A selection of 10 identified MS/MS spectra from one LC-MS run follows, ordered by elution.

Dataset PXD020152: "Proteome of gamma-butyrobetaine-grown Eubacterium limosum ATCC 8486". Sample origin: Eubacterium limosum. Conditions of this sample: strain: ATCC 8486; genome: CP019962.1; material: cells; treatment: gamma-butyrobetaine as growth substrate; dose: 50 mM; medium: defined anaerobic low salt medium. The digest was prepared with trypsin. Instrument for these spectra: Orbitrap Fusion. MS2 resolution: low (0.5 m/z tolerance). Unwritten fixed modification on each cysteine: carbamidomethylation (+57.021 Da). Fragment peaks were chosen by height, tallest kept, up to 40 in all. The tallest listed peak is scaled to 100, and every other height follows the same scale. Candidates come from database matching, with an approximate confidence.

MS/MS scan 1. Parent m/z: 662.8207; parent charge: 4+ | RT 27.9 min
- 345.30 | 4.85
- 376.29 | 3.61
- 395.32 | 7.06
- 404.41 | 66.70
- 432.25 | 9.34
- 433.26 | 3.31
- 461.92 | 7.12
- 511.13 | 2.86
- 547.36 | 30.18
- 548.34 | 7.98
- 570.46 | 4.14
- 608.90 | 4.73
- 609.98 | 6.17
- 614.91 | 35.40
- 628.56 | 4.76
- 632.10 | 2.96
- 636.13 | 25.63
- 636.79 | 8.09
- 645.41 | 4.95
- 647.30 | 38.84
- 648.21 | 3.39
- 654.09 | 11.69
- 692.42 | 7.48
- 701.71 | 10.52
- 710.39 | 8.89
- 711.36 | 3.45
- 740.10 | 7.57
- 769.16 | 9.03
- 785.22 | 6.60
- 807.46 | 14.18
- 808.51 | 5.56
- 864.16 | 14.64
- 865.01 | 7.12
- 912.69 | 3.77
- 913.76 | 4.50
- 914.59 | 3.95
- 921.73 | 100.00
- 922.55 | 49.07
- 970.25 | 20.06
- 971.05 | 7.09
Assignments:
921.73	b17^2
404.41	y7^2
647.30	b18^3
614.91	b17^3
547.36	y5
970.25	b18^2
864.16	b16^2
807.46	y7
701.71	b19^3
432.25	y4
769.16	y21^3 or b21^3
710.39	y6
548.34	y5 M+1
692.42	y6-18
461.92	y8^2
711.36	y6 M+1
433.26	y4 M+1
Ranked matches:
1. KDTFNESPNVVHLSSADPYDSGLR [90%]
Elemental formula: C114H174N32O41
Monoisotopic mass: 2647.2514 Da
Protein: S-methyl-5'-thioadenosine phosphorylase (mtnP, A0AAC9QUW0)
Protein positions: 115-138
Residues the ladder does not order: K1-A16, S21-R24

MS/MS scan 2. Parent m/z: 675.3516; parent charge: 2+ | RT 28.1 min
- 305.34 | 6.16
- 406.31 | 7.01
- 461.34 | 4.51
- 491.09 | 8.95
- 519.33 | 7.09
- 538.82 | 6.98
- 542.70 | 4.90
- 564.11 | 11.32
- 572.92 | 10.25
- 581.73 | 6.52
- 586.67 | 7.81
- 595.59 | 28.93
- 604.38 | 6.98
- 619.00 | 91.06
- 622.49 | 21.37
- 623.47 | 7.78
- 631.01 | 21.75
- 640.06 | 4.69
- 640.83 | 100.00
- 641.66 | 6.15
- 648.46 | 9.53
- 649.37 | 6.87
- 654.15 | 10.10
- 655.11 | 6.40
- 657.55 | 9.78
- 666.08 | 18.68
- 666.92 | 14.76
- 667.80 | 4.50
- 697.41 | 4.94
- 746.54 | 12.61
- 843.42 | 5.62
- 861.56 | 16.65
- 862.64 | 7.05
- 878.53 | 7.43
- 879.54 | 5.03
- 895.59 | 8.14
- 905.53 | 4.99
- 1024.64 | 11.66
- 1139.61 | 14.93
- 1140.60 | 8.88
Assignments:
619.00	y12^2
861.56	y9
1139.61	y11
746.54	y8
1024.64	y10
1140.60	y11 M+1
519.33	y5
862.64	y9 M+1
406.31	y4
604.38	b5
305.34	y3
461.34	a4
Ranked matches:
1. LPDYDAGVLTASK [99%]
Elemental formula: C60H96N14O21
Monoisotopic mass: 1348.6874 Da
Residues the ladder does not order: A6-V8, A11-K13

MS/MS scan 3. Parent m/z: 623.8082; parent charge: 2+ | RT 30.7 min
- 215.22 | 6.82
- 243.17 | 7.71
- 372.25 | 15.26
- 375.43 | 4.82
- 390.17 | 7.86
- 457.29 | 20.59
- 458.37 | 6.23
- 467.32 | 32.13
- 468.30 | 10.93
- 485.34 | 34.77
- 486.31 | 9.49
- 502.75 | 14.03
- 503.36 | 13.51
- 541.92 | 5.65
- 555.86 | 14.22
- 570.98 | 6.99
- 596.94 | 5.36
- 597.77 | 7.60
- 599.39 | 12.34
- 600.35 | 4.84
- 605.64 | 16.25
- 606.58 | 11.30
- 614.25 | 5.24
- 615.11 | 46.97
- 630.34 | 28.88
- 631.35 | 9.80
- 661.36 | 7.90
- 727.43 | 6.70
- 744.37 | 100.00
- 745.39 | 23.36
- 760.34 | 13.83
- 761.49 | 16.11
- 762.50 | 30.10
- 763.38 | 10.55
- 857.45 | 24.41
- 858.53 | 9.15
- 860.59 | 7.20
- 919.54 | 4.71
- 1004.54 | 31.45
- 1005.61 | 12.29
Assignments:
744.37	y5
615.11	precursor-18^2
485.34	b4-18
467.32	y3
1004.54	y7
762.50	b6-18
630.34	y4
857.45	y6
745.39	y5 M+1
372.25	b3-18
502.75	y7^2
503.36	b4
599.39	b5-18
1005.61	y7 M+1
468.30	y3 M+1
631.35	y4 M+1
486.31	b4-18 M+1
858.53	y6 M+1
390.17	b3
243.17	b2
215.22	a2
727.43	y5-17
Ranked matches:
1. ELFINYYER [99%]
Elemental formula: C59H83N13O17
Monoisotopic mass: 1245.6030 Da
Protein: TetR family transcriptional regulator (B2M23_12545, A0AAC9W346)
Protein positions: 158-166
Residues the ladder does not order: E1-L2, Y7-R9

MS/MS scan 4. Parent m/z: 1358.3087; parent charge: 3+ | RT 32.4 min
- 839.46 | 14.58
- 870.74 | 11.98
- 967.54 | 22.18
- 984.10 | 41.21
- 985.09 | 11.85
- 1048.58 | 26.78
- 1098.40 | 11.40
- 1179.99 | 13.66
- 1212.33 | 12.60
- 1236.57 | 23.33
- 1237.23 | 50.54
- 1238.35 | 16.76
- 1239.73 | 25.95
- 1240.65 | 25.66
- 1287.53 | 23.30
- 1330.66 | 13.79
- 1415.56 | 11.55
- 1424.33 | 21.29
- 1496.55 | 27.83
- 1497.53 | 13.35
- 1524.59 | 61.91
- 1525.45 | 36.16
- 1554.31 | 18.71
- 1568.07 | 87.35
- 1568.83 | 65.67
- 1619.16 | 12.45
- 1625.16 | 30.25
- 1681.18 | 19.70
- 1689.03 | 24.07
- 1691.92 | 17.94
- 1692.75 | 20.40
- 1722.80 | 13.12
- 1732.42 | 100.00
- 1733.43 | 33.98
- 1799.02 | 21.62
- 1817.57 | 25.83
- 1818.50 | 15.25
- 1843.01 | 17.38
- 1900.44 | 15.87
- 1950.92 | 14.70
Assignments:
1568.07	y30^2
1524.59	y29^2
984.10	y17^2
1048.58	y18^2
1239.73	y11
1236.57	y22^2
967.54	y8
839.46	y7
1179.99	y20^2
1722.80	y15-18 or y33-18^2
1415.56	b15
1098.40	y19^2
Ranked matches:
1. VLDLGISQISGGSSTSVGGYVEPEKEEDNSAQFDVSDTR [90%]
Elemental formula: C171H270N46O69
Monoisotopic mass: 4071.9033 Da
Residues the ladder does not order: V1-I9, G11-T15, S16-V17, P23-D28, N29-A31, F33-R39

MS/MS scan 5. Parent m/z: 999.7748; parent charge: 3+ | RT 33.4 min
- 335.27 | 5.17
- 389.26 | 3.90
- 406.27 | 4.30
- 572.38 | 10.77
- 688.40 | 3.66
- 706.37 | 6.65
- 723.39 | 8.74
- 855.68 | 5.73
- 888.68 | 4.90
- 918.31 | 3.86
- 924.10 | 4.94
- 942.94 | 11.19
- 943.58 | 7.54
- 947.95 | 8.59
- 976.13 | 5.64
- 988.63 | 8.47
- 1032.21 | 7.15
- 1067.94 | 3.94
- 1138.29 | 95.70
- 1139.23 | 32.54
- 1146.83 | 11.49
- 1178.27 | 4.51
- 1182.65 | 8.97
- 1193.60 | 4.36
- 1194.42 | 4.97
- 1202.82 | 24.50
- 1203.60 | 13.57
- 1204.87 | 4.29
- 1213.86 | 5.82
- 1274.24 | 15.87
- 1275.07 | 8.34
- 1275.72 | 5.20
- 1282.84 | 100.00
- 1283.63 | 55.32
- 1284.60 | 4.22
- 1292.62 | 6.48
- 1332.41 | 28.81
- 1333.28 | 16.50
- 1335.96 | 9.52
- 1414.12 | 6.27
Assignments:
1282.84	y21^2
1138.29	y19^2
1332.41	y22^2
1202.82	y20^2
942.94	y23^3
572.38	y5
723.39	b6
1032.21	y17^2
706.37	b6-17
1414.12	y23^2
1213.86	b20^2
855.68	y21^3
335.27	b3
888.68	y22^3
1178.27	b19^2
1193.60	y20-18^2
406.27	a4
688.40	y17^3
Ranked matches:
1. GNYVCEPDLDQYILHYNEMAPGNER [90%]
Elemental formula: C129H189N35O44S2
Monoisotopic mass: 2996.3069 Da
Residues the ladder does not order: G1-N2, P7-D8, L9-M19, P21-R25

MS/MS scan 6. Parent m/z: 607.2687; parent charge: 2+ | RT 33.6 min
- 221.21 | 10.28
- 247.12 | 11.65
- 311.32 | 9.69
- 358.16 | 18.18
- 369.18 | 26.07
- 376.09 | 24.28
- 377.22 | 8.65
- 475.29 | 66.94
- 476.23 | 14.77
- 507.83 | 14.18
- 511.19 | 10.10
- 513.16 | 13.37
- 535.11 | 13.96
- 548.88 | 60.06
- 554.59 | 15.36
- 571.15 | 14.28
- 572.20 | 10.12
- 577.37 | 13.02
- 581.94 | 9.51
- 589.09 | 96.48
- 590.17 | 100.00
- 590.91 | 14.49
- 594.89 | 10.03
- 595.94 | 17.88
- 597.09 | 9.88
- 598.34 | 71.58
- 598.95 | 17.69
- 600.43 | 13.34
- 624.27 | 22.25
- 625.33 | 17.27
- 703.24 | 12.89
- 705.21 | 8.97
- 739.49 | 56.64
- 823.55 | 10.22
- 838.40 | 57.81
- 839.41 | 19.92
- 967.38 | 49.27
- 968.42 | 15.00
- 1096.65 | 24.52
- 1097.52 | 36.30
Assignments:
590.17	y5
598.34	precursor-18^2
475.29	y4
838.40	b7
739.49	b6
967.38	b8
1096.65	b9
376.09	y3
624.27	b5
839.41	b7 M+1
358.16	y3-18
968.42	b8 M+1
476.23	y4 M+1
703.24	y6
247.12	y2
511.19	b4
377.22	y3 M+1
Ranked matches:
1. TDFM[Oxidation]LDVEEV [99%]
Elemental formula: C52H80N10O21S
Monoisotopic mass: 1212.5220 Da
Protein: Large ribosomal subunit protein uL30 (rpmD, A0A0U3FNC3)
Protein positions: 51-60
Residues the ladder does not order: T1-M4

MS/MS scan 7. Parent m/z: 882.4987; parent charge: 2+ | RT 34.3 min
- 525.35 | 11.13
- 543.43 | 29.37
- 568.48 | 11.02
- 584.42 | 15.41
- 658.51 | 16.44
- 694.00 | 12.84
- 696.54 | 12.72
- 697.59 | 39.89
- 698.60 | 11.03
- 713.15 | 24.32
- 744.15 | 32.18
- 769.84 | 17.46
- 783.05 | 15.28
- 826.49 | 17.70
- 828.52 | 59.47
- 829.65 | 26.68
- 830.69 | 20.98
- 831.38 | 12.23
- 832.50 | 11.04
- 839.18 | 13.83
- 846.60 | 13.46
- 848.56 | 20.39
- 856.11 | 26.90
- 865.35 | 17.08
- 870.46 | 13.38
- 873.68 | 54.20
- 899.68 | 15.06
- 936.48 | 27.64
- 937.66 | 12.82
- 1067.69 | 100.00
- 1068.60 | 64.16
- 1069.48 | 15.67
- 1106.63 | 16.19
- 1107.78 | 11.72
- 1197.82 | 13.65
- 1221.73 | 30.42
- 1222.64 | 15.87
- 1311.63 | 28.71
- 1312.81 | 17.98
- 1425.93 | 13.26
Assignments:
1067.69	y11
1068.60	y11 M+1
828.52	y8
873.68	precursor-18^2
697.59	b6
1221.73	b12
543.43	y5
1311.63	y13
936.48	b9
829.65	y8 M+1
713.15	y14^2
1312.81	y13 M+1
658.51	y6
1106.63	b11
1222.64	b12 M+1
899.68	y9
937.66	b9 M+1
1107.78	b11 M+1
525.35	y5-18 or y11-18^2
698.60	b6 M+1
568.48	b5
Ranked matches:
1. ILLLDEPAAGLDPVATR [99%]
Elemental formula: C79H134N20O25
Monoisotopic mass: 1762.9829 Da
Residues the ladder does not order: P7-A8, G10-L11, P13-R17

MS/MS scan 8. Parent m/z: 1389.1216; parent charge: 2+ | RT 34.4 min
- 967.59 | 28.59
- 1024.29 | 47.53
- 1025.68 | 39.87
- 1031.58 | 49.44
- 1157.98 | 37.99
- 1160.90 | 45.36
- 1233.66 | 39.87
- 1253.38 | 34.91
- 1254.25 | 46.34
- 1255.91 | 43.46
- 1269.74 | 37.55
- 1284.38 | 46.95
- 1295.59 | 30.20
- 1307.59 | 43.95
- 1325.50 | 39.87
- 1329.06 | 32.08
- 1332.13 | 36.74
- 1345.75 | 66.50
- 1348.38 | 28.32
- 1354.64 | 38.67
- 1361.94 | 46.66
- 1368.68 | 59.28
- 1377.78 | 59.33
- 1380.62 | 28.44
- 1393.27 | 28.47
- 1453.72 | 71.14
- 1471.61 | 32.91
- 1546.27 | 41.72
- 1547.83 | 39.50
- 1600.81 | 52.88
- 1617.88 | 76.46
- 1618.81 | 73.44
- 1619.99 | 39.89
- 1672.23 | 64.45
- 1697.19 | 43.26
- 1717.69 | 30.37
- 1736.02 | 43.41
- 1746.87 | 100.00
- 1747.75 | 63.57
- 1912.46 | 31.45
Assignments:
1746.87	y16
1617.88	y15
1618.81	y15 M+1
1747.75	y16 M+1
1031.58	b9
1160.90	b10
1307.59	b11
1253.38	y22^2
967.59	y8
Ranked matches:
1. GSQFCQPLLEFSGACAGCGETPYIK [90%]
Elemental formula: C120H181N31O39S3
Monoisotopic mass: 2776.2295 Da
Protein: Pyruvate:ferredoxin oxidoreductase (nifJ, A0AAC9W427)
Protein positions: 799-823
Residues the ladder does not order: G1-Q3, F4-L9, S12-G17, C18-K25

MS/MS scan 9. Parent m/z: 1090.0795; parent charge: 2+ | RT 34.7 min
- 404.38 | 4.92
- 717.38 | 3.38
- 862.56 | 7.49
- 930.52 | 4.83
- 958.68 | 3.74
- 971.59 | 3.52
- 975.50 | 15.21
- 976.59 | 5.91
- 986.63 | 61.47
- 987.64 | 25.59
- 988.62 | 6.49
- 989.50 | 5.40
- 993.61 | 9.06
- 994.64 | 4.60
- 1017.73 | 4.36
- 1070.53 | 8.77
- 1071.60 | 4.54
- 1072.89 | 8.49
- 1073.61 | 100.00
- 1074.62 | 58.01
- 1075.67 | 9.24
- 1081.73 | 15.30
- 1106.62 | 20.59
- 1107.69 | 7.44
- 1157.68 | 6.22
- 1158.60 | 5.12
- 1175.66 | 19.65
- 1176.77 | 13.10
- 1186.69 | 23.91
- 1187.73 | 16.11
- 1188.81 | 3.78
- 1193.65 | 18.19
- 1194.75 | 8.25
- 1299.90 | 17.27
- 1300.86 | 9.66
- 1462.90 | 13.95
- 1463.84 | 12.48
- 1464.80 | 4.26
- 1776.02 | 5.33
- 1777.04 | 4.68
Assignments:
1073.61	y11
986.63	y10
1074.62	y11 M+1
987.64	y10 M+1
1186.69	y12
1106.62	b11
1175.66	b12-18
1193.65	b12
1299.90	y13
1187.73	y12 M+1
975.50	b10-18
1462.90	y14
1176.77	b12-18 M+1
1463.84	y14 M+1
1300.86	y13 M+1
993.61	b10
1194.75	b12 M+1
862.56	b9-18
1107.69	b11 M+1
976.59	b10-18 M+1
1776.02	b18
404.38	y4
1777.04	b18 M+1
994.64	b10 M+1
958.68	y19-18^2
717.38	b8
Ranked matches:
1. SGTVSADVYLLSPETAAISAVK [90%]
Elemental formula: C96H159N23O34
Monoisotopic mass: 2178.1420 Da
Residues the ladder does not order: S1-V8, P13-I18, S19-K22

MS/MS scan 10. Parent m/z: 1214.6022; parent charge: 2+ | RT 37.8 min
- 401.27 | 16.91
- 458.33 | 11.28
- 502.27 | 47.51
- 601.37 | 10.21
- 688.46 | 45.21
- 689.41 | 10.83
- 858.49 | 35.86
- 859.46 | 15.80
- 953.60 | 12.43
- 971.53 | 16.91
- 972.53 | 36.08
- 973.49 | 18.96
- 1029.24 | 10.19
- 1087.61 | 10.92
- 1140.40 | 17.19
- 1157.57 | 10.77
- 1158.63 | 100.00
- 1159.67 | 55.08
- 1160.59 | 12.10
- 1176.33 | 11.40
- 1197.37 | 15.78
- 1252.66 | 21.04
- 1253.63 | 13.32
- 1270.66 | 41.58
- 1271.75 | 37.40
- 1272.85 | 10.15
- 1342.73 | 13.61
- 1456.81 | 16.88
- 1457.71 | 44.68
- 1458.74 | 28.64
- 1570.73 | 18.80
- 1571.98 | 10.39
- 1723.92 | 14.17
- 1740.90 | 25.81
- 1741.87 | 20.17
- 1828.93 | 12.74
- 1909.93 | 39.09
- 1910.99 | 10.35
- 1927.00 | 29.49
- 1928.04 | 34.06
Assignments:
1158.63	y10
1159.67	y10 M+1
502.27	y4
688.46	y6
1457.71	y13
1270.66	b12
1909.93	b18-17
1271.75	y11
972.53	y9
858.49	y8
1928.04	b18 M+1
1927.00	b18
1458.74	y13 M+1
1740.90	b16
1252.66	b12-18
973.49	y9 M+1
1570.73	b14 or y14
401.27	y3
971.53	b9
1456.81	b13
859.46	y8 M+1
1723.92	y16-18 or b16-17
1342.73	y12
1828.93	y17
953.60	b9-18
689.41	y6 M+1
1157.57	b11
1910.99	b18-17 M+1
601.37	y5
1029.24	y19^2
1272.85	y11 M+1
Ranked matches:
1. ELELDSGNIDAIWNGLSVTPER [99%]
Elemental formula: C105H166N28O38
Monoisotopic mass: 2427.1918 Da
Residues the ladder does not order: E1-E3, L4-D5, S6-I9, G15-L16, P20-R22